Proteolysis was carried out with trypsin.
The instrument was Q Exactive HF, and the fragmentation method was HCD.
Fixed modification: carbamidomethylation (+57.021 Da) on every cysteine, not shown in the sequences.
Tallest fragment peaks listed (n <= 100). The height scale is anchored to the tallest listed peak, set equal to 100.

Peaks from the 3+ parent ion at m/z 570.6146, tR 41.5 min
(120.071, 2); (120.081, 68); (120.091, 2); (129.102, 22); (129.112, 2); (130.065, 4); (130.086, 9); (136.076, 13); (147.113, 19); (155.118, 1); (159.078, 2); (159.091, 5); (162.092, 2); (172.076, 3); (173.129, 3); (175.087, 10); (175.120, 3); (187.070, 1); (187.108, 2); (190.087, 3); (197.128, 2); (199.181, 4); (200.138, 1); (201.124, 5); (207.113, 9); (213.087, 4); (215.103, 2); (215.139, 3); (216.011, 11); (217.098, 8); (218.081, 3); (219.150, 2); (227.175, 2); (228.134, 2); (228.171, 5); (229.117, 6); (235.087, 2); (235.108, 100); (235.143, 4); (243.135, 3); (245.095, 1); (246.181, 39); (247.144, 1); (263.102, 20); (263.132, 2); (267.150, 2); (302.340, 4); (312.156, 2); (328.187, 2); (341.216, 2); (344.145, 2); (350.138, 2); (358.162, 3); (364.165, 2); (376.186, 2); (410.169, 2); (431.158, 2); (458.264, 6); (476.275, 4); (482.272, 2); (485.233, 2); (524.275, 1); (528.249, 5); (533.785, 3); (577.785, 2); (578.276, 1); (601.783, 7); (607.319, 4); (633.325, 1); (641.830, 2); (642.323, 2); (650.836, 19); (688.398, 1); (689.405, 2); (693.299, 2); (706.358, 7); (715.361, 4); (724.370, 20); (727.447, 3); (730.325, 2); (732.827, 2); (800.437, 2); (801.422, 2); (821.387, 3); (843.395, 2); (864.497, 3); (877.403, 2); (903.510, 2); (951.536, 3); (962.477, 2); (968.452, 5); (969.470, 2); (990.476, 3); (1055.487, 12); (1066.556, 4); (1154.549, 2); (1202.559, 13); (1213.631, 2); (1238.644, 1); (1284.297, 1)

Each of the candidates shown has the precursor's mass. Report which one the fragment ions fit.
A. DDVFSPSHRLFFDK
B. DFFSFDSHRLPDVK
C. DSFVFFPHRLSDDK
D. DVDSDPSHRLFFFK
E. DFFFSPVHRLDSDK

B, peptide DFFSFDSHRLPDVK. Number of matched b and y ions: 3 for A, 16 for B, 2 for C, 2 for D and 8 for E.

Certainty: 0.99
Peaks accounted for: 120.081 imm F; 129.102 y1-18; 129.112 imm R; 130.086 y1-17; 147.113 y1; 187.108 internal DV-28; 213.087 internal PD; 215.103 internal DV; 228.171 y2-18; 235.108 a2; 245.095 b2-18; 246.181 y2; 263.102 b2; 312.156 internal PDV; 410.169 b3; 458.264 y4; 476.275 y8^2; 482.272 internal RLPD; 533.785 y9^2; 607.319 y10^2; 641.830 y11-18^2; 642.323 y11-17^2; 650.836 y11^2; 715.361 y12-18^2; 724.370 y12^2; 727.447 y6; 732.827 b12^2; 864.497 y7; 951.536 y8; 1066.556 y9; 1213.631 y10